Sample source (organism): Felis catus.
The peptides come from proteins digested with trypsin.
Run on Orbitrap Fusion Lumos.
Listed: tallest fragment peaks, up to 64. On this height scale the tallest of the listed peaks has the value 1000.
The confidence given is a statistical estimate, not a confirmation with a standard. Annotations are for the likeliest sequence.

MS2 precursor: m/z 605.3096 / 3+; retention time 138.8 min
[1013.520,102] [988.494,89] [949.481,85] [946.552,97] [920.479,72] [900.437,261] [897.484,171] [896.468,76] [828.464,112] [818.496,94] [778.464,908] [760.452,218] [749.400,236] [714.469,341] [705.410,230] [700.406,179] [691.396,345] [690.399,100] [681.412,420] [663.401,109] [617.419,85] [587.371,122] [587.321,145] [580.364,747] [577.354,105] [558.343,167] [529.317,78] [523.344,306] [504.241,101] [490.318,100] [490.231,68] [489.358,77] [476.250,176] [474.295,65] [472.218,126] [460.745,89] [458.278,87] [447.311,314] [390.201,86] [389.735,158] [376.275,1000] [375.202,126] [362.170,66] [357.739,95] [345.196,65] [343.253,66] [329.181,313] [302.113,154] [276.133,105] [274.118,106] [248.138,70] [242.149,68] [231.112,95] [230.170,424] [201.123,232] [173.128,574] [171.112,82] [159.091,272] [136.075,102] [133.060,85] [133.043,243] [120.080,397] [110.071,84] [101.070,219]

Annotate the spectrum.
imm(Q) = 101.070 | imm(F) = 120.080 | imm(C(cam)) = 133.043 | imm(W) = 159.091 | a2 = 173.128 | b2 = 201.123 | whole tag = 230.170 | IQ internal = 242.149 | QF-CO internal = 248.138 | DW-CO internal = 274.118 | QF internal = 276.133 | DW internal = 302.113 | b3 = 329.181 | FVD internal = 362.170 | QFV internal = 375.202 | y1 = 376.275 | y5++ = 389.735 | y6-H2O++ = 460.745 | b4 = 476.250 | QFVD internal = 490.231 | y2 = 523.344 | y3 = 580.364 | y4-H2O = 663.401 | y4 = 681.412 | y5-H2O = 760.452 | y5 = 778.464 | y6-H2O = 920.479

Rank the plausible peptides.
#1 SIQFVDWC[+57.0215]PTGFK[+229.1629] (very high, 99%)

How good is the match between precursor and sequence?
From the calculated m/z, 605.3097, an error of -0.1 ppm follows.

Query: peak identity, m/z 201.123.
That peak, m/z 201.123, is b2: the first 2 residues (SI), charge 1+.